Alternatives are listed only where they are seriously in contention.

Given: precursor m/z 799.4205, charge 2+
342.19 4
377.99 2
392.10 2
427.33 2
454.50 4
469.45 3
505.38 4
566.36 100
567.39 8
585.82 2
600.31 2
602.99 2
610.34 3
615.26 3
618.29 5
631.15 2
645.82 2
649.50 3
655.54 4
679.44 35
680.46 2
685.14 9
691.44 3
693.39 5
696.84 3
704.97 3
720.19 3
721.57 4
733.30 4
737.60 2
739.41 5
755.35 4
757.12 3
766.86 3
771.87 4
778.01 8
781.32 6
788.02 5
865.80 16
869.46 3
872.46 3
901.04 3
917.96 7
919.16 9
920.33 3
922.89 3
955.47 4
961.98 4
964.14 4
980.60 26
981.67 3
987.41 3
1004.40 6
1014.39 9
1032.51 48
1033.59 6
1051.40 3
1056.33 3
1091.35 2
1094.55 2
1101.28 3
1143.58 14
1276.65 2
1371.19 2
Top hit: LLDLYDADIPFFR
Est. probability: 0.99
Other contenders: none found
PTMs: none
Molecular formula: C77H112N16O21
Share of listed intensity explained: 66%
Cleavages seen: 8 of 12
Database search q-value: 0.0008
Residues whose order the peaks leave open: L1-D3, A7-D8, F12-R13
Peaks accounted for: 566.36 y4, 1032.51 b9, 679.44 y5, 980.60 y8, 865.80 y7, 1143.58 y9, 919.16 b8, 1014.39 b9-H2O, 567.39 y4 M+1, 1033.59 b9 M+1, 618.29 b5, 342.19 b3, 733.30 b6, 981.67 y8 M+1, 920.33 b8 M+1, 469.45 y3, 600.31 b5-H2O, 1276.65 b11, 680.46 y5 M+1, 427.33 a4

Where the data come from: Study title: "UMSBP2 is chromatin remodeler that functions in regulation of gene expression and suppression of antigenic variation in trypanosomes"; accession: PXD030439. The analysed material came from Trypanosoma brucei. The sample: material: cell lysate; treatment: affinity pull-down with TbUMSBP2 bait; extract: high-salt eluate, SDS-PAGE gel band, tryptic digest. enzyme=trypsin. The spectra come from LTQ Orbitrap, and fragmentation was by CID. Fragment m/z values are accurate only to about 0.5.